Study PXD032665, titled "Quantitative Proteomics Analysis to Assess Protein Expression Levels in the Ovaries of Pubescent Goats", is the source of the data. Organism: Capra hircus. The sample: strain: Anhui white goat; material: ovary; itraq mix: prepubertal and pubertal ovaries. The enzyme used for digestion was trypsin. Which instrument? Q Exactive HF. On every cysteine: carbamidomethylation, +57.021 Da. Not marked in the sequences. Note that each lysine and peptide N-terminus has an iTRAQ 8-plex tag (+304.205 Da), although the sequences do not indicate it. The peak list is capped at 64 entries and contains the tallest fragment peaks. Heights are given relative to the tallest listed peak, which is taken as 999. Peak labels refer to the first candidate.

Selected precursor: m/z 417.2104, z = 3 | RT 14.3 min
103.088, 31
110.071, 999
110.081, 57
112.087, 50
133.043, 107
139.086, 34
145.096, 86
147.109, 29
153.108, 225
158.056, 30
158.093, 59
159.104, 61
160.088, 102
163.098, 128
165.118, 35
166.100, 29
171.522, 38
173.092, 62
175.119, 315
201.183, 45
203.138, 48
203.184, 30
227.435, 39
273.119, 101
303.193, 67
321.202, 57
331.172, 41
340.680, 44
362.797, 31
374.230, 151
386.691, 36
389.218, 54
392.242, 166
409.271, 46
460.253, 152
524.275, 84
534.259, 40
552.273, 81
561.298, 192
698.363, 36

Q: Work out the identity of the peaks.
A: 110.07 = imm(H), 112.09 = imm(R-NH3), 133.04 = imm(C(cam)), 145.10 = int TA-CO, 158.09 = y1-NH3, 173.09 = int TA, 175.12 = y1, 273.12 = y2-NH3, 340.68 = y6-H2O^2, 386.69 = b4-H2O^2, 389.22 = y3, 392.24 = b1, 460.25 = y4, 524.28 = a2, 534.26 = b2-H2O, 552.27 = b2, 561.30 = y5, 698.36 = y6

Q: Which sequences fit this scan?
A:
1) SCHTAVDR - firm, 99%

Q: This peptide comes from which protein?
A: Lactotransferrin (LTF, Q29477), residues 475 to 482; it is shared, with other genes numbering 12.

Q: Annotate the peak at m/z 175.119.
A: The ion observed at m/z 175.119 is y1. It represents the last residue (R), charge 1+.

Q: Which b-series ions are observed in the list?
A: b1 and b2.

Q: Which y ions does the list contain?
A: y1, y3, y4, y5 and y6.